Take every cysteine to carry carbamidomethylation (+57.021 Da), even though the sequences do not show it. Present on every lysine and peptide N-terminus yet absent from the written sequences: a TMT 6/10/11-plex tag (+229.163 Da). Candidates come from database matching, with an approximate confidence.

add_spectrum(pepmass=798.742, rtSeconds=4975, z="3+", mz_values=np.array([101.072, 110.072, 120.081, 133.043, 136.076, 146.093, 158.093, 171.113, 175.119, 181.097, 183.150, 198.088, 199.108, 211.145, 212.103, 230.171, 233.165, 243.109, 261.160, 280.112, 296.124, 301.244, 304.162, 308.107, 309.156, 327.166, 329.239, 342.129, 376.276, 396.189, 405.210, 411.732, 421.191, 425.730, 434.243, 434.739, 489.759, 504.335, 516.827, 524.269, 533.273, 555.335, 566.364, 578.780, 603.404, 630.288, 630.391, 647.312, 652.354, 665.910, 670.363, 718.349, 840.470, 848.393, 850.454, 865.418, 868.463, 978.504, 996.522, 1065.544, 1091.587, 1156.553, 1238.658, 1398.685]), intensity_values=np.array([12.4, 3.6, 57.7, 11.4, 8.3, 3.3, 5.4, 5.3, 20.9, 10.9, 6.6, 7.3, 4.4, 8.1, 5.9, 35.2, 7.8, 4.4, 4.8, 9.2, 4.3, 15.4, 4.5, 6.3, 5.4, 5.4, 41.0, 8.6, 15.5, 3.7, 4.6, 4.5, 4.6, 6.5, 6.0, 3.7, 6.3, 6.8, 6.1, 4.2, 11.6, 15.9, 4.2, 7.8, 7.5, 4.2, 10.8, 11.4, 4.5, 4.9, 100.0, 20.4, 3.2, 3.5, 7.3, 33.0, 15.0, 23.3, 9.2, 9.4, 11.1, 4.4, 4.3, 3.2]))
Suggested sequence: VPEDPTQCFLLFANQTER - almost certain, 99%
Modified residues: only the fixed ones
Elemental formula: C103[13C]4H165N26[15N]O33S
Calculated mass: 2393.1888 Da
Intensity explained: 80%
Cleavages seen: 15 of 17
Protein match: NADH-cytochrome b5 reductase 1 (Cyb5r1, Q9DB73)
Residues: 201-218
Taxon: Mus musculus
Observed mass: 2393.204 Da
Stretches of unproven order: P2-E3, P5-T6
Fragment matches: 670.363 [b4] | 120.081 [Imm-F] | 329.239 [b1] | 230.171 [tag ion] | 865.418 [y7] | 978.504 [y8] | 175.119 [y1] | 718.349 [y6] | 555.335 [b3] | 301.244 [a1] | 868.463 [b6] | 101.072 [Imm-Q] | 533.273 [y4] | 133.043 [Imm-C(cam)] | 647.312 [y5] | 1091.587 [y9] | 181.097 [int PT-18] | 280.112 [int CF-28] | 996.522 [b7] | 342.129 [int PED] | 233.165 [int FL-28] | 850.454 [b6-18] | 308.107 [int CF] | 489.759 [y8^2+] | 158.093 [y1-17] | 309.156 [int PTQ-18] | 327.166 [int PTQ] | 171.113 [int PT-28] | 261.160 [int FL] | 421.191 [int CFL] | 405.210 [y3] | 652.354 [b4-18] | 304.162 [y2] | 199.108 [int PT] | 1156.553 [b8] | 243.109 [int NQ] | 1238.658 [y10] | 630.288 [y5-17] | 848.393 [y7-17] | 1398.685 [y11] | 840.470 [a6]

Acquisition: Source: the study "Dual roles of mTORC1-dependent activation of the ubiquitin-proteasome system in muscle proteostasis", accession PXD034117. This one is from Mus musculus. Sample details: material: skeletal muscle. enzyme=trypsin. For these measurements the instrument was Q Exactive HF.